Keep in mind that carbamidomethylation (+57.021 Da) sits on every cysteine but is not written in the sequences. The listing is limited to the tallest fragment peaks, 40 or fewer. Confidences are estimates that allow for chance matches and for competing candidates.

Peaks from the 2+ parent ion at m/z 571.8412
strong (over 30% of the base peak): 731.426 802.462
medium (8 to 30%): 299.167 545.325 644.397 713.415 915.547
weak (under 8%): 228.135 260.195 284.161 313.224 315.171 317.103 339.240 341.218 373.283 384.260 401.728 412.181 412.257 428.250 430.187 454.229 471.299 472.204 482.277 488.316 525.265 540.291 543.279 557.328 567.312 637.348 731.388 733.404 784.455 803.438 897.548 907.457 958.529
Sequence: GGIIASVGDILK
Estimated probability: 99%
PTMs: none
Monoisotopic mass: 1141.6707 Da
Mass error: -2.5 ppm
Intensity explained: 74%
Protein: Nucleoporin NDC1 (NDC1, P32500)
Residues: 542-553
Protein's organism: Saccharomyces cerevisiae
Measured neutral mass: 1141.668 Da
What each peak is: 228.135 [b3] | 260.195 [y2] | 313.224 [a4] | 341.218 [b4] | 373.283 [y3] | 384.260 [a5] | 412.257 [b5] | 488.316 [y4] | 545.325 [y5] | 644.397 [y6] | 713.415 [y7-H2O] | 731.426 [y7] | 784.455 [y8-H2O] | 802.462 [y8] | 897.548 [y9-H2O] | 915.547 [y9]

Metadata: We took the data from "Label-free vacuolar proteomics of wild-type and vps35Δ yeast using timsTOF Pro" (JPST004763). Sample source (organism): Saccharomyces cerevisiae. Recorded for this sample: strain: BY4741; material: isolated vacuoles; genotype: vps35 deletion; time: stationary phase. Proteins were subjected to digestion with trypsin. Acquired on timsTOF Pro.